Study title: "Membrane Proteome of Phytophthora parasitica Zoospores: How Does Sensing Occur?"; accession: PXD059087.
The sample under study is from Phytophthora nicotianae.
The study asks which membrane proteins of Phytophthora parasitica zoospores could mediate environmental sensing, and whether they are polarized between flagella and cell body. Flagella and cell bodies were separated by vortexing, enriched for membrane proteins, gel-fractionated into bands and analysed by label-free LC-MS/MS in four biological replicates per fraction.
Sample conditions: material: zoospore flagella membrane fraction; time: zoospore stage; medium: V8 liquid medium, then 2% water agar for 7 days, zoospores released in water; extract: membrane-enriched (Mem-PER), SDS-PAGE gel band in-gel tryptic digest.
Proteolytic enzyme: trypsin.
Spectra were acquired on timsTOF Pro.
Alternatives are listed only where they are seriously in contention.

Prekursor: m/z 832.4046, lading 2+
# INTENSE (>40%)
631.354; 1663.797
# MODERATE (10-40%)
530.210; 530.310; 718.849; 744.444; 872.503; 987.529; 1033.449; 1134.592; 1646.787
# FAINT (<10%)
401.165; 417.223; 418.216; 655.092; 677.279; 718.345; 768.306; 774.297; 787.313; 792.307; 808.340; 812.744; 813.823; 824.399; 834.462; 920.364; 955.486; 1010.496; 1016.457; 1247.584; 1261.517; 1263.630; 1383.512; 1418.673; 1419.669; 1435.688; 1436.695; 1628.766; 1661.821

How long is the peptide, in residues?
Residue count: 14.

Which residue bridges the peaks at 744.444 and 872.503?
The two peaks differ by 128.059; this matches glutamine (Q), residue mass 128.059.

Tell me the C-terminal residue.
Arginine, written R.

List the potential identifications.
DIGDEFDQLTLNQR
How sure: secure, 99%

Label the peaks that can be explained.
1663.797: precursor | 631.354: y5 | 987.529: y8 | 1134.592: y9 | 744.444: y6 | 530.210: b5 | 872.503: y7 | 1033.449: b9 | 530.310: y4 | 920.364: b8 | 417.223: y3 | 792.307: b7 | 677.279: b6 | 1419.669: y12-NH3 iso1 | 1247.584: b11 | 718.345: y12++ | 1263.630: y10 | 774.297: b7-H2O | 1418.673: y12-NH3 | 401.165: b4 | 1435.688: y12

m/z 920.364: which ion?
The identity of the m/z 920.364 peak is b8: the first 8 residues (DIGDEFDQ), charge 1+.